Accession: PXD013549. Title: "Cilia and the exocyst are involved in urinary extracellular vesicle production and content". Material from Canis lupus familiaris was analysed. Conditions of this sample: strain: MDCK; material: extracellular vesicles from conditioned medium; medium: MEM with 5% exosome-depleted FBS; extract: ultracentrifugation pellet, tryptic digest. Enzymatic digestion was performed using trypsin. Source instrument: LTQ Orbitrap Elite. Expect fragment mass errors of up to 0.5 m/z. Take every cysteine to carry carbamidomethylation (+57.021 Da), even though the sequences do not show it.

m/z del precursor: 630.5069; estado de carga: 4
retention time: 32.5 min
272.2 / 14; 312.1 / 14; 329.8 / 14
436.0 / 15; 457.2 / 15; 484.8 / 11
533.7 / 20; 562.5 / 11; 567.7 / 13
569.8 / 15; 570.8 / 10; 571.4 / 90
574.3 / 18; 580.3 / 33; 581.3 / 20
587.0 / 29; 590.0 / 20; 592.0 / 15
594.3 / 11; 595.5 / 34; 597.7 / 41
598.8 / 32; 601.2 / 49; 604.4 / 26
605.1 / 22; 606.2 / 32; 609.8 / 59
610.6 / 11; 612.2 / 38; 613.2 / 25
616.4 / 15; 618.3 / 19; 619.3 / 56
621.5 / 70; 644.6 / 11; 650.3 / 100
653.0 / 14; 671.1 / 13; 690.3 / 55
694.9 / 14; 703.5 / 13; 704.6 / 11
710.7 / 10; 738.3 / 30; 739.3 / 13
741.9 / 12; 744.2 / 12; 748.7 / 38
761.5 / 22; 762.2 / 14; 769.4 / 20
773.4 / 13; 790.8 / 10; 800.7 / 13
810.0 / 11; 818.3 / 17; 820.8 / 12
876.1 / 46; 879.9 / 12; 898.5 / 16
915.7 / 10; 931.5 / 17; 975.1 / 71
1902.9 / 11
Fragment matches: y6 = 619.3 | y7 +A = 690.3 | y11++ = 590.0 | y13++ +CH = 738.3 | y14++ +C = 818.3 | y15++ +D = 876.1 | y16+++ +T = 618.3 | y17++ +P = 975.1 | b5 = 571.4 | b7 +PT = 769.4 | b11++ = 671.1 | b13+++ +EQ = 533.7 | b14++ +C = 879.9 | b14+++ = 587.0 | b15++ +A = 915.7 | b2-NH3 = 272.2 | b6-H2O or y17+++ = 650.3
Proposed peptides:
- CKGPQPTDCCHEQCAAGCTGPK, 99%
Mods: only the fixed ones; Theoretical neutral mass: 2517.9916 Da; Mass error: +2.7 ppm; Explained intensity: 39%; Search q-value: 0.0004; Precursor neutral mass: 2517.998 Da